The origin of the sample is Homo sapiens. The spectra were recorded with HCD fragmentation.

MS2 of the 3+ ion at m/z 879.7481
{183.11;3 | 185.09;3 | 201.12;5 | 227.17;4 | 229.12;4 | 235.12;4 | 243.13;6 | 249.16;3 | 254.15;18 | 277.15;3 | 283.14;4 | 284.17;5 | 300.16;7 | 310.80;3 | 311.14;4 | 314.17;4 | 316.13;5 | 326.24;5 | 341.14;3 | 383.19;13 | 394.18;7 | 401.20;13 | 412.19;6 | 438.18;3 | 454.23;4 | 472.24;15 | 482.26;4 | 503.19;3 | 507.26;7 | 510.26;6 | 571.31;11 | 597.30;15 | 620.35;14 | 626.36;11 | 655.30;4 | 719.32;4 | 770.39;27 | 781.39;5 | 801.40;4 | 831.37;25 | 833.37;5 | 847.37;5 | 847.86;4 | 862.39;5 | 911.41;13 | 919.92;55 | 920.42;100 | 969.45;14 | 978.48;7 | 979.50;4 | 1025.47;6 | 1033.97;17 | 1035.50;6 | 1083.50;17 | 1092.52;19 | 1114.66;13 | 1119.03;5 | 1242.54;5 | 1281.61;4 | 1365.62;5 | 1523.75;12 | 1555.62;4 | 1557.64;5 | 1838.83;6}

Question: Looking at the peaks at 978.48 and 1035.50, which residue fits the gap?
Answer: The gap equals 57.02 and corresponds to glycine (G), which has a residue mass of 57.02.

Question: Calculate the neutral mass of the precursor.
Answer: Take the m/z, subtract 1.00728, multiply what remains by 3, and you get 2636.222 Da.

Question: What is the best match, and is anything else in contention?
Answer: ASLEAVEVPSMASSWGGPHFSPEHK - near certain, 99%

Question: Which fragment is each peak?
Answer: y17++ 13C = 920.42 | y17++ = 919.92 | y10 = 1092.52 | b3-H2O = 254.15 | y19++ = 1033.97 | y20++ = 1083.50 | b5 = 472.24 | y5 = 597.30 | y18++ = 969.45 | b4 = 401.20 | b4-H2O = 383.19 | y17-NH3++ = 911.41 | b6 = 571.31 | y8 = 978.48 | EAV internal = 300.16 | y9 = 1035.50 | LE internal = 243.13 | y4 = 510.26 | y17 = 1838.83 | y21++ = 1119.03 | PSM internal = 316.13 | y2 = 284.17 | SL internal = 201.12 | y12 = 1365.62 | y16-H2O++ = 862.39 | LEA internal = 314.17 | PH internal = 235.12 | VE internal = 229.12 | b5-H2O = 454.23 | PS internal = 185.09 | SL-H2O internal = 183.11

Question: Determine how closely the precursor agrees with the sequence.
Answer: -4.0 ppm, based on a calculated m/z of 879.7516.

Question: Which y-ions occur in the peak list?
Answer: y2, y4, y5, y8, y9, y10, y12, y17, y18, y19, y20 and y21.

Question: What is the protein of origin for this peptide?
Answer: Serine/arginine repetitive matrix protein 2 (SRRM2, Q9UQ35), residues 1291 to 1315.